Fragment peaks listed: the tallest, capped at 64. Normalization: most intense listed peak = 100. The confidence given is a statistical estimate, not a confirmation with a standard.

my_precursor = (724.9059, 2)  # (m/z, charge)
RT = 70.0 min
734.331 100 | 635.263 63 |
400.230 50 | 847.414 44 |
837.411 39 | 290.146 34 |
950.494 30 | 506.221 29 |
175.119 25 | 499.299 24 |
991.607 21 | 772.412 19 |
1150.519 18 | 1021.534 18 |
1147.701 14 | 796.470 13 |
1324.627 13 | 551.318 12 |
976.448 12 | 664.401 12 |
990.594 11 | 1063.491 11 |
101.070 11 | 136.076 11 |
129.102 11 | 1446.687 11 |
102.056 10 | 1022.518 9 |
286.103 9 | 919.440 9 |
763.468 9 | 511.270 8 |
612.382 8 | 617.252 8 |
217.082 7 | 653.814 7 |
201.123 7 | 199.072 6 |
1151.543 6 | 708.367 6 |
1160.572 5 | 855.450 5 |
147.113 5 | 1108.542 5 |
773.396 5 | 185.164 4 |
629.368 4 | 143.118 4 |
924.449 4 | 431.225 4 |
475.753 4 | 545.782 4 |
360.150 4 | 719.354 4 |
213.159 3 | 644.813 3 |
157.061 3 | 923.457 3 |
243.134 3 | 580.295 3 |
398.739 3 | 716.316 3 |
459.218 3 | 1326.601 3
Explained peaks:
* 147.113 = y1
* 551.318 = y4
* 664.401 = y5
* 763.468 = y6
* 990.594 = y8
* 360.150 = b4
* 459.218 = b5
* 129.102 = y1-H2O
* 629.368 = y11-NH3²⁺
* 157.061 = b2-H2O
* 286.103 = b3-NH3
* 431.225 = a5
* 101.070 = Q immonium
* 136.076 = Y immonium
Possible identities:
  SSQGVNLVLYQLK, probability 0.90
Formula: C65H109N17O20 | Calculated mass: 1447.8035 Da | Precursor mass error: -4.3 ppm | Bond coverage: 6 of 12 | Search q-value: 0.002 | Order not fixed by the main ion series: S1-G4, N6-L7, Y10-L12
Likely interfering peptide: GLAEHTVEIASSEIVETDDR, 3+, precursor 724.35. Ions: y1 175.119, y2 290.146, y4 506.221, y5 635.263, b7 708.367, y6 734.331, b8 837.411, y7 847.414, b9 950.494, b10 1021.534, y9 1063.491, y10 1150.519, b13 1324.627

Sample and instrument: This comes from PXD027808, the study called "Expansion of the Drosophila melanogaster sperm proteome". Taxonomy: Drosophila melanogaster. Recorded for this sample: strain: w1118; material: sperm from seminal vesicles; time: 7 days old; medium: cornmeal medium. Proteins were cut into peptides with trypsin. Acquisition was done on Q Exactive.